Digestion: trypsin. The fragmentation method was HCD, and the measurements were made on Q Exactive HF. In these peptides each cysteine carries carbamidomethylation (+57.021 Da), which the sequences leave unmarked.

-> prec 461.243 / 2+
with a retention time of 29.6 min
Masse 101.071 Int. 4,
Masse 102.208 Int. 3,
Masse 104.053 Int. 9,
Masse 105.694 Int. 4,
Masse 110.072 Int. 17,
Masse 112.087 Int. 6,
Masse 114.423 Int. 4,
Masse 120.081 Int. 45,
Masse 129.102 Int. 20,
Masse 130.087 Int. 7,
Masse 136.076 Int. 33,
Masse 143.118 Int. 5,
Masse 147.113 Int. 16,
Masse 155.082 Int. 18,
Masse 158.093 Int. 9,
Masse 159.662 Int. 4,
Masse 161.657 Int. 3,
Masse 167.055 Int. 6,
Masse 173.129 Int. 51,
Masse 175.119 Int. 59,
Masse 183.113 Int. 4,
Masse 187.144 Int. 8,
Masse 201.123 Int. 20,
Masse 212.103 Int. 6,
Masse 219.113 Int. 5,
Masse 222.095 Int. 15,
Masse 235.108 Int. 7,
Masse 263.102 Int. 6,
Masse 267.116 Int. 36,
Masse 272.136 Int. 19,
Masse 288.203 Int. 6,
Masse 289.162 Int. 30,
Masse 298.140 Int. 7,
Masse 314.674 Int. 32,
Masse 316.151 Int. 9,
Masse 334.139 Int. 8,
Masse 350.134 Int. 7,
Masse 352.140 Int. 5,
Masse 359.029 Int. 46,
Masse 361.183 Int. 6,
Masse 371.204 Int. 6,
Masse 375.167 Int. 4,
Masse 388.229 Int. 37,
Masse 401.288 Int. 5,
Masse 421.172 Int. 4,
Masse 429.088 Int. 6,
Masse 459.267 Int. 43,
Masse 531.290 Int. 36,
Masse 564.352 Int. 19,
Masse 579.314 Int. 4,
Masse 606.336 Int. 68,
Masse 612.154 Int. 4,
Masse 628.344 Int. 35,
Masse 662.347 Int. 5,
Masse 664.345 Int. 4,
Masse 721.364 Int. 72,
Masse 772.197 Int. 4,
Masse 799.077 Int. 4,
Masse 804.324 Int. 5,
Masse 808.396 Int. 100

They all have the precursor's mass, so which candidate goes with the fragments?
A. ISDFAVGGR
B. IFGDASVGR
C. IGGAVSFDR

Which one? A, ISDFAVGGR.

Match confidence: 99%
Peak annotations:
R-NH3 immonium: 112.087
F immonium: 120.081
y1-NH3: 158.093
a2: 173.129
y1: 175.119
b2-H2O: 183.113
b2: 201.123
FA internal: 219.113
DF-CO internal: 235.108
DF internal: 263.102
y3-NH3: 272.136
y3: 289.162
b3-H2O: 298.140
b3: 316.151
DFA internal: 334.139
SDF internal: 350.134
y7++: 361.183
y4-NH3: 371.204
y4: 388.229
SDFA internal: 421.172
y5: 459.267
y6: 606.336
y7: 721.364
y8: 808.396